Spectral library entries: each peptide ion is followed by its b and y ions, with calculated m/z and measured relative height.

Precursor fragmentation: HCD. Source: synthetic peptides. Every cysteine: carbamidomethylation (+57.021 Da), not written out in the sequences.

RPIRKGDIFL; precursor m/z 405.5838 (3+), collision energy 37
132.10;121 <y(1)>,
254.16;10 <b(2)>,
262.18;12 <b(4)^2>,
279.17;22 <y(2)>,
326.22;25 <b(5)^2>,
354.74;22 <b(6)^2>,
367.25;19 <b(3)>,
412.25;999 <b(7)^2>,
468.79;37 <b(8)^2>,
523.35;12 <b(4)>,
542.32;13 <b(9)^2>,
823.49;7 <b(7)>

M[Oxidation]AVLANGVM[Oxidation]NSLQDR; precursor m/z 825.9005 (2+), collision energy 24
175.12;73 <y(1)>,
219.08;344 <b(2)>,
318.15;999 <b(3)>,
418.20;160 <y(3)>,
431.23;288 <b(4)>,
502.27;214 <b(5)>,
531.29;70 <y(4)>,
575.27;21 <y(10)^2>,
610.79;15 <y(11)^2>,
616.31;90 <b(6)>,
618.32;90 <y(5)>,
667.33;70 <y(12)^2>,
673.33;40 <b(7)>,
716.86;104 <y(13)^2>,
732.36;137 <y(6)>,
772.40;42 <b(8)>,
879.40;300 <y(7)>,
919.44;39 <b(9)>,
978.47;68 <y(8)>,
1033.48;19 <b(10)>,
1035.49;359 <y(9)>,
1120.51;14 <b(11)>,
1149.53;510 <y(10)>,
1220.57;459 <y(11)>,
1333.65;422 <y(12)>,
1361.66;22 <b(13)>,
1432.72;40 <y(13)>,
1476.68;13 <b(14)>

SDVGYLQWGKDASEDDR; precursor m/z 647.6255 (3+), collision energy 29
175.12;83 <y(1)>,
203.07;169 <b(2)>,
290.15;150 <y(2)>,
302.13;57 <b(3)>,
311.13;9 <y(5)^2>,
359.16;44 <b(4)>,
405.17;15 <y(3)>,
468.21;20 <y(8)^2>,
496.72;38 <y(9)^2>,
522.22;32 <b(5)>,
534.22;31 <y(4)>,
589.76;119 <y(10)^2>,
621.25;87 <y(5)>,
625.30;13 <b(11)^2>,
635.30;21 <b(6)>,
653.79;105 <y(11)^2>,
692.28;68 <y(6)>,
710.33;297 <y(12)^2>,
763.36;12 <b(7)>,
791.86;193 <y(13)^2>,
807.31;109 <y(7)>,
820.37;999 <y(14)^2>,
869.91;313 <y(15)^2>,
927.42;28 <y(16)^2>,
935.41;32 <y(8)>,
949.44;10 <b(8)>,
992.43;135 <y(9)>,
1178.51;135 <y(10)>,
1306.57;30 <y(11)>,
1419.65;9 <y(12)>

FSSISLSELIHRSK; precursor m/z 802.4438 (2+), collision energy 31
147.11;63 <y(1)>,
234.14;93 <y(2)>,
235.11;132 <b(2)>,
322.14;212 <b(3)>,
390.25;284 <y(3)>,
435.22;50 <b(4)>,
485.28;43 <y(8)^2>,
522.26;94 <b(5)>,
527.30;545 <y(4)>,
541.82;48 <y(9)^2>,
585.34;341 <y(10)^2>,
640.39;282 <y(5)>,
641.88;180 <y(11)^2>,
685.39;371 <y(12)^2>,
722.37;28 <b(7)>,
728.91;252 <y(13)^2>,
729.39;269 <b(13)^2>,
753.47;297 <y(6)>,
882.52;285 <y(7)>,
964.50;35 <b(9)>,
969.55;926 <y(8)>,
1077.58;34 <b(10)>,
1082.63;369 <y(9)>,
1169.66;999 <y(10)>,
1214.64;59 <b(11)>,
1282.75;103 <y(11)>,
1369.78;89 <y(12)>,
1370.74;71 <b(12)>,
1456.81;28 <y(13)>

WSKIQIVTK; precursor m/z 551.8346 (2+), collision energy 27
147.11;355 <y(1)>,
248.16;725 <y(2)>,
274.12;326 <b(2)>,
347.23;241 <y(3)>,
351.23;70 <y(6)^2>,
378.72;34 <b(6)^2>,
402.21;125 <b(3)>,
415.28;866 <y(7)^2>,
428.26;36 <b(7)^2>,
458.79;507 <y(8)^2>,
460.31;192 <y(4)>,
478.78;36 <b(8)^2>,
515.30;197 <b(4)>,
588.37;494 <y(5)>,
643.36;104 <b(5)>,
701.46;999 <y(6)>,
756.44;178 <b(6)>,
829.55;755 <y(7)>,
855.51;263 <b(7)>,
916.58;838 <y(8)>,
956.56;155 <b(8)>

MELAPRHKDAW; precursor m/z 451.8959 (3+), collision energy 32
205.10;692 <y(1)>,
261.09;438 <b(2)>,
276.13;292 <y(2)>,
374.17;52 <b(3)>,
455.24;999 <y(7)^2>,
490.76;599 <y(8)^2>,
519.26;111 <y(4)>,
539.78;28 <b(9)^2>,
547.30;833 <y(9)^2>,
611.82;751 <y(10)^2>,
656.32;101 <y(5)>,
812.42;69 <y(6)>,
909.47;840 <y(7)>,
980.51;266 <y(8)>,
1093.59;33 <y(9)>

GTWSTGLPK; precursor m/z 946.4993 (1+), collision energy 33
147.11;95 <y(1)>,
159.08;46 <b(2)>,
244.17;999 <y(2)>,
345.16;35 <b(3)>,
357.25;122 <y(3)>,
414.27;204 <y(4)>,
432.19;72 <b(4)>,
515.32;139 <y(5)>,
590.26;88 <b(6)>,
602.35;131 <y(6)>,
703.34;80 <b(7)>,
788.43;54 <y(7)>

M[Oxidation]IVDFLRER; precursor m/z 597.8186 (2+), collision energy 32
175.12;351 <y(1)>,
261.13;153 <b(2)>,
304.16;79 <y(2)>,
360.20;87 <b(3)>,
360.71;999 <y(5)^2>,
418.22;75 <y(6)^2>,
460.26;29 <y(3)>,
467.76;122 <y(7)^2>,
475.22;66 <b(4)>,
524.30;98 <y(8)^2>,
573.35;31 <y(4)>,
622.29;18 <b(5)>,
720.42;135 <y(5)>,
835.44;110 <y(6)>,
891.48;12 <b(7)>,
934.51;115 <y(7)>,
1020.52;69 <b(8)>

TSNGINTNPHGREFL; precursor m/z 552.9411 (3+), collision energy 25
132.10;63 <y(1)>,
189.09;374 <b(2)>,
428.23;205 <y(7)^2>,
473.24;61 <b(5)>,
485.25;113 <y(8)^2>,
535.77;196 <y(9)^2>,
592.79;613 <y(10)^2>,
621.34;125 <y(5)>,
649.34;297 <y(11)^2>,
677.85;669 <y(12)^2>,
734.87;999 <y(13)^2>,
778.38;82 <y(14)^2>,
855.45;245 <y(7)>,
969.49;78 <y(8)>,
1070.54;84 <y(9)>